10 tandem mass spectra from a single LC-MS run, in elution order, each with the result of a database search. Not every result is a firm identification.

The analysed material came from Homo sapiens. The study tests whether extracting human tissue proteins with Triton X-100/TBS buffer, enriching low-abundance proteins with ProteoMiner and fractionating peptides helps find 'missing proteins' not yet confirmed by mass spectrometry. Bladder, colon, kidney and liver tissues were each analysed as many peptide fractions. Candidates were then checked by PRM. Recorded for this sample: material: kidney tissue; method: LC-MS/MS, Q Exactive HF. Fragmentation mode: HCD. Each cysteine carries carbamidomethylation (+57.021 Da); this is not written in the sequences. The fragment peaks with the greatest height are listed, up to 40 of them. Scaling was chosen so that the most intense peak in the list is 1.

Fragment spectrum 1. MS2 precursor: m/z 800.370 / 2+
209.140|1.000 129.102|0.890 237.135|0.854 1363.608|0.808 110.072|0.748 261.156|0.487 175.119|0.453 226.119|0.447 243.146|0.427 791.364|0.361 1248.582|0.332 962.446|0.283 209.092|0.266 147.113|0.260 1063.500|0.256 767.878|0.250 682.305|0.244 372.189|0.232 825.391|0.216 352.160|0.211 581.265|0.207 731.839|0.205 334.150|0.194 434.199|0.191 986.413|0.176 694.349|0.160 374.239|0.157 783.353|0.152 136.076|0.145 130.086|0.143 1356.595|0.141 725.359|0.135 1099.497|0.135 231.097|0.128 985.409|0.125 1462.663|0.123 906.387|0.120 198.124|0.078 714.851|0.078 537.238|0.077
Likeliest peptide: HVDGQTHMLFGSDR - very strong
Bond coverage: 10 of 13 | From protein: Glutathione S-transferase kappa 1 (GSTK1, Q9Y2Q3) | Protein positions: 189-202 | Order not fixed by the main ion series: G4-Q5, G11-D13
Assignments:
mz,ion
209.140,a2
237.135,b2
1363.608,y12
110.072,immonium H
175.119,y1
791.364,precursor-H2O(2+)
1248.582,y11
962.446,y8
1063.500,y9
682.305,y12(2+)
825.391,y7
352.160,b3
581.265,y5
731.839,y13(2+)
334.150,b3-H2O
434.199,y4
694.349,y6
1462.663,y13
906.387,b8
537.238,b5

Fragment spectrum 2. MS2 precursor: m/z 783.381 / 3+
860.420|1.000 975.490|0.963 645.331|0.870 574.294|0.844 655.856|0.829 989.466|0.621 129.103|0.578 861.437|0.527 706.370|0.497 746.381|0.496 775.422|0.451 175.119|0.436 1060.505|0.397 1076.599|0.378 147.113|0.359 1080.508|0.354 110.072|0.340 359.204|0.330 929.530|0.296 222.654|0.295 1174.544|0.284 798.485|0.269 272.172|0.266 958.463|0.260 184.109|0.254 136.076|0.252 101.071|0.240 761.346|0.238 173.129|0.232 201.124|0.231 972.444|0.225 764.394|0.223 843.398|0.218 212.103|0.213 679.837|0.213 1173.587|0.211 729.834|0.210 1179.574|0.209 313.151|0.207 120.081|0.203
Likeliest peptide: NPPTHLSLDPTNAENTASQSPR via the M+1 peak - strong
Bond coverage: 12 of 21 | From protein: Death domain-associated protein 6 (DAXX, Q9UER7) | Protein positions: 159-180 | Order not fixed by the main ion series: N1-P2, P3-D9, P10-T11, S18-Q19
Assignments:
mz,ion
860.420,y8
975.490,b9
645.331,y6
574.294,y5
989.466,y9
746.381,y7
175.119,y1
1060.505,y10
110.072,immonium H
359.204,y3
1174.544,y11
272.172,y2
958.463,b9-NH3
184.109,a2
101.071,immonium Q
173.129,int(LS-CO)
201.124,int(LS)
972.444,y9-NH3
843.398,y8-NH3
212.103,b2
679.837,b13(2+)
1173.587,b11
313.151,int(PTN)

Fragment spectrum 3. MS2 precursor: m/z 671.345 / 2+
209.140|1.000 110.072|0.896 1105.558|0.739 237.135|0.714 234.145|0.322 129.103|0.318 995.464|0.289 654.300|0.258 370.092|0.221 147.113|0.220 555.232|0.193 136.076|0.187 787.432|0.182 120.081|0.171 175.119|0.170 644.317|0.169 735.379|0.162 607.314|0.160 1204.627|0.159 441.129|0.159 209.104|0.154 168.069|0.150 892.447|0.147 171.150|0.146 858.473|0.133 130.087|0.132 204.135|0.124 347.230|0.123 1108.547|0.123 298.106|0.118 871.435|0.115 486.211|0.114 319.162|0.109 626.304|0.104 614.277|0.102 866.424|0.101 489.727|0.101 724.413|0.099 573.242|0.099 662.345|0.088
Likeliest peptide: HVGGVGIDMEISK - very strong
Bond coverage: 8 of 12 | From protein: Dihydrolipoyl dehydrogenase, mitochondrial (DLD, P09622) | Protein positions: 247-259 | Order not fixed by the main ion series: G3-V5, G6-D8
Assignments:
mz,ion
209.140,a2
110.072,immonium H
1105.558,y11
237.135,b2
234.145,y2
129.103,y1-H2O
995.464,b10
147.113,y1
735.379,b8
607.314,y5
1204.627,y12
892.447,y8
130.087,y1-NH3
347.230,y3
1108.547,b11
866.424,b9
662.345,precursor-H2O(2+)

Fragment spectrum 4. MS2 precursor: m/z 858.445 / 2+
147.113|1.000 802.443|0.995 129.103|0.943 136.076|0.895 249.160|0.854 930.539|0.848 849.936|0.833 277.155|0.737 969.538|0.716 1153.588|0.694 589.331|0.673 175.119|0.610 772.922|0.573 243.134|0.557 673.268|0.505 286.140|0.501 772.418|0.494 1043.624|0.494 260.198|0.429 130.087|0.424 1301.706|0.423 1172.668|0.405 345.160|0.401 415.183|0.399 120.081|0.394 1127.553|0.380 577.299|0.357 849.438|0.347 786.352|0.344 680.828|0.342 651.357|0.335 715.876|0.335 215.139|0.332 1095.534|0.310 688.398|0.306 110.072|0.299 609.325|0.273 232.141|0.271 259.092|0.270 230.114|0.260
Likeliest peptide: (carb)-ELEEELKNVTNNLK - very strong
Bond coverage: 11 of 13 | From protein: Tropomyosin alpha-3 chain (TPM3, P06753) | Protein positions: 193-206 | Order not fixed by the main ion series: T10-N12
Assignments:
mz,ion
147.113,y1
802.443,y7
129.103,y1-H2O
930.539,y8
849.936,precursor-NH3(2+)
589.331,y5
772.922,y13(2+) iso1
243.134,int(LE)
673.268,b5
286.140,b2
772.418,y13(2+)
1043.624,y9
260.198,y2
130.087,y1-NH3
1301.706,y11
1172.668,y10
415.183,b3
1127.553,b9
849.438,precursor-H2O(2+)
786.352,b6
651.357,y11(2+)
715.876,y12(2+)
215.139,int(LE-CO)
688.398,y6
259.092,int(EE)

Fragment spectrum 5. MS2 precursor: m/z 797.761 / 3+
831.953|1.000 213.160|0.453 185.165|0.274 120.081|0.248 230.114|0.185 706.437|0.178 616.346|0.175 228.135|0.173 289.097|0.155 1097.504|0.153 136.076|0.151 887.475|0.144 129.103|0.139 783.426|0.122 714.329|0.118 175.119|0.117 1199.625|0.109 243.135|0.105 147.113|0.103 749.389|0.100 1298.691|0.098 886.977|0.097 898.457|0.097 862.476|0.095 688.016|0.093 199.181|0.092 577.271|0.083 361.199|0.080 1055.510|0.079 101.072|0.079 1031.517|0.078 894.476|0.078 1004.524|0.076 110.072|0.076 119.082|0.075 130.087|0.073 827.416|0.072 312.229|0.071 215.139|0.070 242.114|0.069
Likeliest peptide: VLVQCQPPAVVTSLALHSEWR via the M+1 peak - strong
Bond coverage: 12 of 20 | From protein: LLGL scribble cell polarity complex component 2 (LLGL2, Q6P1M3) | Protein positions: 581-601 | Order not fixed by the main ion series: V1-L2, Q4-Q6, P8-V10, T12-L14, S18-E19
Assignments:
mz,ion
831.953,y15(2+)
213.160,b2
185.165,a2
228.135,int(VQ)
289.097,int(QC)
887.475,y16-NH3(2+)
783.426,y14(2+)
714.329,y5
175.119,y1
1199.625,y10
1298.691,y11
886.977,y16-H2O(2+)
898.457,y7
577.271,y4
361.199,y2
101.072,immonium Q
1031.517,y18-NH3(2+)
110.072,immonium H
827.416,y6
312.229,b3

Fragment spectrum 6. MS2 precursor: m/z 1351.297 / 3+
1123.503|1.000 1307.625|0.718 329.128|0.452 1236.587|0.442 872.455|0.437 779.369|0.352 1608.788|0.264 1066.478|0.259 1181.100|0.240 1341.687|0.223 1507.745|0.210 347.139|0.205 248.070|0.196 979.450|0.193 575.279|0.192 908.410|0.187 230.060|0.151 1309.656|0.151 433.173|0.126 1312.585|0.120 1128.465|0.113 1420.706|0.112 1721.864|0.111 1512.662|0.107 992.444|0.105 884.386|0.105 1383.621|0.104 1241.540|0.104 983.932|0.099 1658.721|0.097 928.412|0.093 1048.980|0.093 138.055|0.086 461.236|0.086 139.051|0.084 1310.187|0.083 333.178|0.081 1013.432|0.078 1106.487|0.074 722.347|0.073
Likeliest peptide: CSVPGYDASGHVEDLAAEQNTQITSIAIGSAEGFNQADK via the M+1 peak - strong
Bond coverage: 18 of 38 | From protein: Cytoplasmic dynein 1 heavy chain 1 (DYNC1H1, Q14204) | Protein positions: 4044-4082 | Order not fixed by the main ion series: C1-S2, P4-A16, A17-Q22, A37-K39
Assignments:
mz,ion
1123.503,y11
1307.625,y13
329.128,b3-H2O
1236.587,y12
779.369,y7
1608.788,y16
1066.478,y10
1507.745,y15
347.139,b3
248.070,b2
979.450,y9
575.279,y5
908.410,y8
230.060,b2-H2O
433.173,int(PGYD)
1420.706,y14
1721.864,y17
1658.721,b16
461.236,y4
333.178,y3
722.347,y6

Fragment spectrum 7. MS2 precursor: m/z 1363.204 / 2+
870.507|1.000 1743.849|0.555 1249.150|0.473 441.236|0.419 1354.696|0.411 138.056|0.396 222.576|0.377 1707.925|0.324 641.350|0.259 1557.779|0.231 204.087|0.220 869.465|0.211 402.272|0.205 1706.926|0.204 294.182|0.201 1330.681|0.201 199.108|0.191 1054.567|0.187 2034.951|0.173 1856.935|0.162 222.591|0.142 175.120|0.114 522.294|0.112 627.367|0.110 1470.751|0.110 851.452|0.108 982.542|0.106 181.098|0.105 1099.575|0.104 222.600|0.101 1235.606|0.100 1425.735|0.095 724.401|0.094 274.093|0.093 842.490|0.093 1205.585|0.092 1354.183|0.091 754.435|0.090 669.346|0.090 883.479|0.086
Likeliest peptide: EVPTIESLIGESSGNLNDPNKEALAK - strong
Bond coverage: 9 of 25 | From protein: Ras GTPase-activating-like protein IQGAP1 (IQGAP1, P46940) | Protein positions: 1333-1358 | Order not fixed by the main ion series: E1-V2, P3-E6, S7-L8, G10-E11, S13-L16, N17-D18, P19-E22, A23-K26
Assignments:
mz,ion
870.507,y8
1743.849,y17
1249.150,y24(2+)
441.236,int(PTIE)
1354.696,precursor-NH3(2+)
641.350,a6
1557.779,y15
869.465,b8
402.272,y4
199.108,int(PT)
1856.935,y18
522.294,b5-H2O
1470.751,y14
851.452,b8-H2O
982.542,b9
181.098,int(PT-H2O)
1099.575,y10
1354.183,precursor-H2O(2+)
669.346,b6

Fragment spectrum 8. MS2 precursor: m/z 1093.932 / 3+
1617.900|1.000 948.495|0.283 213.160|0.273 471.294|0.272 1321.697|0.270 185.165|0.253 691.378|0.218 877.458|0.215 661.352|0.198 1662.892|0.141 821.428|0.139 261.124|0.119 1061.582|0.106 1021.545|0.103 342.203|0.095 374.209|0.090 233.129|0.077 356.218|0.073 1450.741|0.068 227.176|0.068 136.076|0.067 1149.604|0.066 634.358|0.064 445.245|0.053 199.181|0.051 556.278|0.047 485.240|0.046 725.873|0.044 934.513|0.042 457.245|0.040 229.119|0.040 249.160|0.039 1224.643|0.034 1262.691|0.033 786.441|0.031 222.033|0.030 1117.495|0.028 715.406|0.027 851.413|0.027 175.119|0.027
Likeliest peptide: TFVKLN(deam)KASINMLRIVEPYIAWGYPNLK - weak; or TFVKLNKASIN(deam)MLRIVEPYIAWGYPNLK - very weak; or TFVKLNKASINMLRIVEPYIAWGYPNLK via the M+1 peak - very weak
From protein: Large ribosomal subunit protein uL30 (RPL7, P18124) | Protein positions: 121-148
Assignments (first sequence):
mz,ion
948.495,y8
213.160,int(IV)
471.294,y4
1321.697,y11
185.165,int(IV-CO)
691.378,y6
877.458,y7
661.352,y11(2+)
1662.892,y14
261.124,int(PY)
1061.582,y9
342.203,int(IVE)
374.209,int(PYI)
233.129,int(PY-CO)
1450.741,y12
136.076,immonium Y
634.358,y5
445.245,int(PYIA)
725.873,y12(2+)
229.119,int(LN(deam))
1224.643,y10

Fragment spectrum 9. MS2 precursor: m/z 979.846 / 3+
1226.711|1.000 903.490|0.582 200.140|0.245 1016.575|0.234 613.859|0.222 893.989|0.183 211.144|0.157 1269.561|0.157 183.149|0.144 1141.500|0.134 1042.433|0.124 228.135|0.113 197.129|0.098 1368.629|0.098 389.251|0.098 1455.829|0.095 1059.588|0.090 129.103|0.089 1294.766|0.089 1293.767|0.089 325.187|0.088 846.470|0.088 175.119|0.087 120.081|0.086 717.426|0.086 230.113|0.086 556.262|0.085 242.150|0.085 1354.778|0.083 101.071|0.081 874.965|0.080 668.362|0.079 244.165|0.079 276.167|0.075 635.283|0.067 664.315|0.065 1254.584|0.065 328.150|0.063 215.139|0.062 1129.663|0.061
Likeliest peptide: NLPTELDGGDQEVLTQPLLGEQSLLTR via the M+1 peak - strong
Bond coverage: 16 of 26 | From protein: Diacylglycerol lipase-beta (DAGLB, Q8NCG7) | Protein positions: 542-568 | Order not fixed by the main ion series: N1-L2, T4-L6, D7-E12, Q22-L24
Assignments:
mz,ion
1226.711,y11
903.490,y8
200.140,a2
1016.575,y9
613.859,y11(2+)
211.144,int(LP)
1269.561,b12
183.149,int(LP-CO)
228.135,b2
197.129,int(LT-H2O)
1368.629,b13
389.251,y3
1455.829,y13
325.187,b3
846.470,y7
175.119,y1
717.426,y6
230.113,int(TQ)
556.262,int(PTELD)
1354.778,y12
101.071,immonium Q
668.362,b6
276.167,y2
328.150,int(PTE)
215.139,int(LT)
1129.663,y10

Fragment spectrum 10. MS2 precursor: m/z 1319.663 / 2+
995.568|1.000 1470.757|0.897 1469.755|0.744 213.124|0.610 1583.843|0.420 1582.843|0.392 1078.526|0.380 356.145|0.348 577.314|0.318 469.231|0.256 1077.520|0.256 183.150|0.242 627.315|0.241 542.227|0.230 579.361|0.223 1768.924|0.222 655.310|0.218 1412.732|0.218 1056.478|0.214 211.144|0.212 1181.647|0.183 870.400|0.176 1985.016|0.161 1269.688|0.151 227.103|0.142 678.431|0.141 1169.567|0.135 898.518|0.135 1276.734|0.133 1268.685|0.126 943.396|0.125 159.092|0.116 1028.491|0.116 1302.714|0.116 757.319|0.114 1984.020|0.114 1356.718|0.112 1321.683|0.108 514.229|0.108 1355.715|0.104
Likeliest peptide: LPEEWSQWLGGSSWPGYVRPLPP - very strong
Bond coverage: 15 of 22 | From protein: Heat shock protein beta-1 (HSPB1, P04792) | Protein positions: 38-60 | Order not fixed by the main ion series: L1-P2, S6-Q7, G16-Y17, R19-L21
Assignments:
mz,ion
995.568,y9
1470.757,y14 iso1
1469.755,y14
213.124,y2
1583.843,y15 iso1
1582.843,y15
356.145,int(PEE)
469.231,b4
183.150,a2
627.315,a5
542.227,int(PEEW)
579.361,y5
1768.924,y16
655.310,b5
1412.732,y13
1056.478,b8
211.144,b2
1181.647,y10
870.400,b7
1985.016,y18 iso1
1269.688,y11 iso1
227.103,int(PE)
678.431,y6
1169.567,b9
898.518,y8
1268.685,y11
159.092,immonium W
1028.491,a8
757.319,int(PEEWSQ)
1984.020,y18
1356.718,y12 iso1
1355.715,y12